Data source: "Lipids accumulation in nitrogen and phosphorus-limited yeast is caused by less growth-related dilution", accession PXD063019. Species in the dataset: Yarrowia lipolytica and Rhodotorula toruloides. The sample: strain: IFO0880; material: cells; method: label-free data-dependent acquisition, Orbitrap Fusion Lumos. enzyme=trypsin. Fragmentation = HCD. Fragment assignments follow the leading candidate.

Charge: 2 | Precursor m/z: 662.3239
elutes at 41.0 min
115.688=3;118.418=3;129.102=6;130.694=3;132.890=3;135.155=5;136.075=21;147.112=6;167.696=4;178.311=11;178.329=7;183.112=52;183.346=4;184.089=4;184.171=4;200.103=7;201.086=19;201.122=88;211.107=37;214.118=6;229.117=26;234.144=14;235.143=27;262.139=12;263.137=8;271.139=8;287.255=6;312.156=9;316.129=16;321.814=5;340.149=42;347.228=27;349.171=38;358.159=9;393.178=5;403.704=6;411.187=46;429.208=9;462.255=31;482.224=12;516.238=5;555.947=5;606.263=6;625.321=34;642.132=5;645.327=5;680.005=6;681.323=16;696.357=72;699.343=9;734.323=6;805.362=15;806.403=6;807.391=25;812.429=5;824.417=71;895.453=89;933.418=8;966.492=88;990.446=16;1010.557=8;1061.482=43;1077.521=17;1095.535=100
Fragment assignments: y1-H2O at 129.102, Imm-Y at 136.075, y1 at 147.112, AQ internal at 200.103, EA internal at 201.086, a2 at 201.122, b2-H2O at 211.107, b2 at 229.117, y2 at 262.139, AAQ internal at 271.139, b3-H2O at 340.149, y3 at 349.171, b3 at 358.159, y7-H2O 2+ at 403.704, b4-H2O at 411.187, y4 at 462.255, b5-H2O at 482.224, y5 at 625.321, b7-H2O at 681.323, y6 at 696.357, b7 at 699.343, y7-H2O at 806.403, y7-NH3 at 807.391, y7 at 824.417, y8 at 895.453, y9 at 966.492, y10-H2O at 1077.521, y10 at 1095.535
Proposed peptide: EVEAAQAYLSDK - 99%
Modified residues: none
Formula: C57H90N14O22
Matched intensity: 72%
Bonds covered: 10 of 11
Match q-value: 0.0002